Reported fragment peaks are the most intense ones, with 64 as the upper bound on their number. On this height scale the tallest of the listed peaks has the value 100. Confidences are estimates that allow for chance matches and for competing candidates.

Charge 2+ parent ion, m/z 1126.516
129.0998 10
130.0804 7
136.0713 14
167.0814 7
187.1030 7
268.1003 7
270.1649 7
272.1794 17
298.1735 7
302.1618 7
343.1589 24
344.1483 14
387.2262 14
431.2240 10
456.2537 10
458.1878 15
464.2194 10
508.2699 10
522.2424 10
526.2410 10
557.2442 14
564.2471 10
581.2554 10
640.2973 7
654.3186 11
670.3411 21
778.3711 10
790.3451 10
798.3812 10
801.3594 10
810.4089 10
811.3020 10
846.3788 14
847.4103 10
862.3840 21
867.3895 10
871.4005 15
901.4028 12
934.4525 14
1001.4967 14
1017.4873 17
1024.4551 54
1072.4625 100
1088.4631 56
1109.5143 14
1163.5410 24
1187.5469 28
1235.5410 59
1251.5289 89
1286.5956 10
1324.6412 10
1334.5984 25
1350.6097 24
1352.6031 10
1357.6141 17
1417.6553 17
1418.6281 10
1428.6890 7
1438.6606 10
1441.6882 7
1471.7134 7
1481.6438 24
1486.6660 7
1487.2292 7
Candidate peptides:
* INDLDVTM(+15.99)VYPEPWC(+57.02)MPR [toss-up]
* INDLDVTMVYPEPWC(+57.02)M(+15.99)PR [toss-up]
The fragments leave the site open.
Source protein: monodehydroascorbate reductase (NADH) (E5676_scaffold352G003660, A0A5D3DNM4) | Protein positions: 184-201 | Protein's organism: Cucumis melo | Measured neutral mass: 2251.017 Da
Marked peaks for the first candidate:
- b3, 343.1589
- int(DLD), 344.1483
- b4, 456.2537
- int(NDLD), 458.1878
- b6, 670.3411
- y6, 846.3788
- b8-NH3, 901.4028
- b9, 1017.4873
- y8, 1072.4625
- b10-NH3, 1163.5410
- y9, 1235.5410
- y10, 1334.5984
- y11, 1481.6438
- b13-NH3, 1486.6660

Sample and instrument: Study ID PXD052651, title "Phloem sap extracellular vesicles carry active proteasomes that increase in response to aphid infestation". Sample organism: Cucumis melo var. momordica. Recorded for this sample: material: phloem sap extracellular vesicles. The proteins underwent trypsin digestion. Spectra were acquired on TripleTOF 5600.